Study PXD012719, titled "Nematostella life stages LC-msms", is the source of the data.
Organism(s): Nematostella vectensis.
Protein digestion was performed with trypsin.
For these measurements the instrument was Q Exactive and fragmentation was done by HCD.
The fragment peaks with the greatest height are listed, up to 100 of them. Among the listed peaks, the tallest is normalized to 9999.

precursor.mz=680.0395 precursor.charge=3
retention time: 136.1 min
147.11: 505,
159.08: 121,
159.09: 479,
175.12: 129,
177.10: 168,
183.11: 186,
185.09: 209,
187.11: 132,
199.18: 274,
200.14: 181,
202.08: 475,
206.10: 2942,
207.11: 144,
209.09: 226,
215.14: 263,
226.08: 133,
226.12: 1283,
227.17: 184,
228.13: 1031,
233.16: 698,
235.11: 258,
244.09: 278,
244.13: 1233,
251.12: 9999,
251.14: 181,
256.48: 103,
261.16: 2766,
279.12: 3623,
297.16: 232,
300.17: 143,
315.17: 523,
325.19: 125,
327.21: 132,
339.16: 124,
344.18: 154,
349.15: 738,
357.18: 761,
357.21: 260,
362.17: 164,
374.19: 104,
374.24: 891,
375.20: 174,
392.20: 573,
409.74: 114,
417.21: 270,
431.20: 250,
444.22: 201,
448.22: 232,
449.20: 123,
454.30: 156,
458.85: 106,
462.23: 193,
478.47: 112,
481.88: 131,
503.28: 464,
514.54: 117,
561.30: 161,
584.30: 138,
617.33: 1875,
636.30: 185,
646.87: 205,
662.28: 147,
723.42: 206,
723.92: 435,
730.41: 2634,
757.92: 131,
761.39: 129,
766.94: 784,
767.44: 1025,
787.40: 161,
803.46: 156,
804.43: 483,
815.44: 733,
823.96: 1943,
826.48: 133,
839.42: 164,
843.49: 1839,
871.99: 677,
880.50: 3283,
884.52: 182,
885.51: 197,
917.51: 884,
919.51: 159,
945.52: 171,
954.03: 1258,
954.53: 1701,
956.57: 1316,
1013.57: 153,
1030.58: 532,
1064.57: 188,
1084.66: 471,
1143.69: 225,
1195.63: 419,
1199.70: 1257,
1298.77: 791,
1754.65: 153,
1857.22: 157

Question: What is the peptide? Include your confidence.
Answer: MFLNSFVDKLIINELNK (99%)

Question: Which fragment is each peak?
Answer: 147.11 -> y1; 199.18 -> int(LI-CO); 200.14 -> int(LN-CO); 202.08 -> int(NS); 207.11 -> int(SF-CO); 226.08 -> int(NE-H2O); 227.17 -> int(LI); 228.13 -> int(LN); 235.11 -> int(SF); 244.09 -> int(NE); 244.13 -> y2-NH3; 251.12 -> a2; 261.16 -> y2; 279.12 -> b2; 297.16 -> int(LNS-H2O); 315.17 -> int(LNS); 349.15 -> int(NSF); 357.18 -> int(INE); 357.21 -> y3-NH3; 362.17 -> int(FVD); 374.19 -> b3-H2O; 374.24 -> y3; 375.20 -> int(FLN); 392.20 -> b3; 448.22 -> int(NSFV); 449.20 -> int(SFVD); 454.30 -> int(LIIN); 503.28 -> y4; 617.33 -> y5; 723.42 -> y12++; 730.41 -> y6; 766.94 -> y13++; 767.44 -> y13++ iso1; 815.44 -> y14-NH3++; 823.96 -> y14++; 839.42 -> b7; 843.49 -> y7; 871.99 -> y15-NH3++; 880.50 -> y15++; 945.52 -> y16-NH3++; 954.03 -> y16++; 954.53 -> y16++ iso1; 956.57 -> y8; 1084.66 -> y9; 1195.63 -> b10; 1199.70 -> y10; 1298.77 -> y11

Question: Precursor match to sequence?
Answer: That is an error of -0.1 ppm, since the calculated m/z is 680.0396.

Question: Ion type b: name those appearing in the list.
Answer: b2, b3, b7 and b10.

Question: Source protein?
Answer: Bactericidal permeability-increasing protein (NEMVEDRAFT_v1g170435, A7SGM5), residues 424 to 440; it is shared, with other genes numbering 1.

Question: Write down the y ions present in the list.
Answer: y1, y2, y3, y4, y5, y6, y7, y8, y9, y10, y11, y12, y13, y14, y15 and y16.